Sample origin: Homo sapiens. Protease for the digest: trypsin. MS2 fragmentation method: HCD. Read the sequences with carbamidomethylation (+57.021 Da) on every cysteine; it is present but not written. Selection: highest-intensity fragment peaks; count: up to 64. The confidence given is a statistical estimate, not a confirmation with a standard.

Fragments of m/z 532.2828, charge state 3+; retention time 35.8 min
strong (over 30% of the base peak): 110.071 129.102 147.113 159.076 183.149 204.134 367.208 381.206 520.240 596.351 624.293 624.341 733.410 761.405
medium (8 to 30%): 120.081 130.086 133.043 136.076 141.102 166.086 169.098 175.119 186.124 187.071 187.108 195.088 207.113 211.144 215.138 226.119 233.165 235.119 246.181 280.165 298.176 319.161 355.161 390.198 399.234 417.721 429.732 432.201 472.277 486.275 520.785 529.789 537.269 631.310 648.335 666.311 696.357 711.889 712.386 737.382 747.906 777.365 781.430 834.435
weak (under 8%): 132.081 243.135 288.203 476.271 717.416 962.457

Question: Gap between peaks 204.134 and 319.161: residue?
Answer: The match is aspartate (D): gap 115.027, residue mass 115.027.

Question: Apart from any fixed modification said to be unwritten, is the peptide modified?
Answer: No reportable modification.

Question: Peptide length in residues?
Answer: Peptide length = 15 residues.

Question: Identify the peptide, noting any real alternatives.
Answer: {"IERPGAHPLSFADGK": "99%"}

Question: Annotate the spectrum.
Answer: y1 at 147.113, y2 at 204.134, y3 at 319.161, y4 at 390.198, y5 at 537.269, y6 at 624.293, y7 at 737.382, y8 at 834.435, y8^2+ at 417.721, b2 at 243.135, b3 at 399.234, b6 at 624.341, b7 at 761.405, b7^2+ at 381.206, b8^2+ at 429.732, b9^2+ at 486.275, b10^2+ at 529.789, b13^2+ at 696.357, y1-H2O at 129.102, y1-NH3 at 130.086, y2-H2O at 186.124, y2-NH3 at 187.108, y5-NH3 at 520.240, b10-H2O^2+ at 520.785, a2 at 215.138, a6 at 596.351, a7 at 733.410, int AD-CO at 159.076, int PL-CO at 183.149, int AD at 187.071, int PL at 211.144, int PGA at 226.119, int HP at 235.119, int PLS-H2O at 280.165, int PLS at 298.176, int PLSFAD at 631.310, H immonium at 110.071, F immonium at 120.081

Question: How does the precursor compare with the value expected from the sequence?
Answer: Theoretical m/z 532.2827; mass error +0.1 ppm.

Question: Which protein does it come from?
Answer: E3 ubiquitin-protein ligase UHRF2 (UHRF2, Q96PU4), residues 308 to 322.

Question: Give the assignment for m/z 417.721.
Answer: The ion y8^2+ accounts for m/z 417.721: the last 8 residues (PLSFADGK), charge 2+.

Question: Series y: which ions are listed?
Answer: y1, y2, y3, y4, y5, y6, y7 and y8.